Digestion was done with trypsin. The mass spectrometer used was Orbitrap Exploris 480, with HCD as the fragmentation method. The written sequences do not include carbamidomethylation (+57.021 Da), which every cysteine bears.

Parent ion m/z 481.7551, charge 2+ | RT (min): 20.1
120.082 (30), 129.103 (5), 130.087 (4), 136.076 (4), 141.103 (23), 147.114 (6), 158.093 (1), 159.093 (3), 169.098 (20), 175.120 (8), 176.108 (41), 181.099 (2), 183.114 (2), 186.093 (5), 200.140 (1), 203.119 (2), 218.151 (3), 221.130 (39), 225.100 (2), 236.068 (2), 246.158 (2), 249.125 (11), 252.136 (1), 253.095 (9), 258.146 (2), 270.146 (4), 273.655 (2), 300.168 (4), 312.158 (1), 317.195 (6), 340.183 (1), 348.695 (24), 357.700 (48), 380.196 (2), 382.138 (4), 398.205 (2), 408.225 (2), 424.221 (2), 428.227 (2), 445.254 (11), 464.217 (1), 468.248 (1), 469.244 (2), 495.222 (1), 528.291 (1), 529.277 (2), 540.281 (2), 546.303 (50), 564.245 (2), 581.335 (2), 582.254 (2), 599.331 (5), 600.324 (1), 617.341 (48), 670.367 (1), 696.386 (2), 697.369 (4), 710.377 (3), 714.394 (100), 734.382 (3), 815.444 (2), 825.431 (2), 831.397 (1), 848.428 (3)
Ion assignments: 175.120 -> y1 +R | 246.158 -> y2 +A | 317.195 -> y3 +A | 445.254 -> y4 +Q | 546.303 -> y5 +T | 273.655 -> y5²⁺ | 617.341 -> y6 +A | 714.394 -> y7 +P | 357.700 -> y7²⁺ | 815.444 -> y8 +T | 408.225 -> y8²⁺ | 249.125 -> b2 +FT | 158.093 -> y1-NH3 | 300.168 -> y3-NH3 | 428.227 -> y4-NH3 | 528.291 -> y5-H2O | 529.277 -> y5-NH3 | 599.331 -> y6-H2O | 696.386 -> y7-H2O | 697.369 -> y7-NH3 | 348.695 -> y7-H2O²⁺ | 221.130 -> a2 | 141.103 -> internal PA-CO | 169.098 -> internal PA | 252.136 -> internal TPA-H2O | 270.146 -> internal TPA | 398.205 -> internal PATQ | 469.244 -> internal PATQA | 540.281 -> internal PATQAA | 120.082 -> immonium F
Rank 1: FTPATQAAR
Confidence: near certain
Next best: nothing close
PTMs: none | Theoretical neutral mass: 961.4981 Da | Error: -2.6 ppm | Explained intensity: 78% | Cleavages seen: 8 of 8 | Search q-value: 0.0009 | Measured neutral mass: 961.496 Da | Peptide ends: one end was not made by the enzyme